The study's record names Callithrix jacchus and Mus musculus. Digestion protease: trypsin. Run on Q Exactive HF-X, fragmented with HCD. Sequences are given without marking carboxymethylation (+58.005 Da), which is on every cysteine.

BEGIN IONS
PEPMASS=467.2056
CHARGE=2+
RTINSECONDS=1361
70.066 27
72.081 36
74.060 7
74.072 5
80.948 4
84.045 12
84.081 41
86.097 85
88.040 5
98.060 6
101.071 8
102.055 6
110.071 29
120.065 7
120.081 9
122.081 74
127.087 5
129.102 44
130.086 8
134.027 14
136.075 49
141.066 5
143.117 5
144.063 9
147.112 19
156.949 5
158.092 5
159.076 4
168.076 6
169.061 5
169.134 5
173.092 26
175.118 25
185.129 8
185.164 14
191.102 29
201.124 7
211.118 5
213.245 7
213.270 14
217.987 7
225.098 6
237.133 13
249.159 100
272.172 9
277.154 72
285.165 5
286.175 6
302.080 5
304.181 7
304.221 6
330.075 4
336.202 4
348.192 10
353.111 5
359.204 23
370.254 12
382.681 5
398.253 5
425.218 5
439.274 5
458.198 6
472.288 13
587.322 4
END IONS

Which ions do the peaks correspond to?
70.066	immonium P
84.045	immonium Q-NH3
86.097	immonium L/I
88.040	immonium D
101.071	a1+
158.092	a2+
168.076	b2-H2O+
169.061	b2-NH3+
175.118	y1+
272.172	y2+
330.075	b3-NH3+
359.204	y3+
458.198	precursor-H2O++
472.288	y4+

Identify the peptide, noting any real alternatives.
QGCDISPR (probable)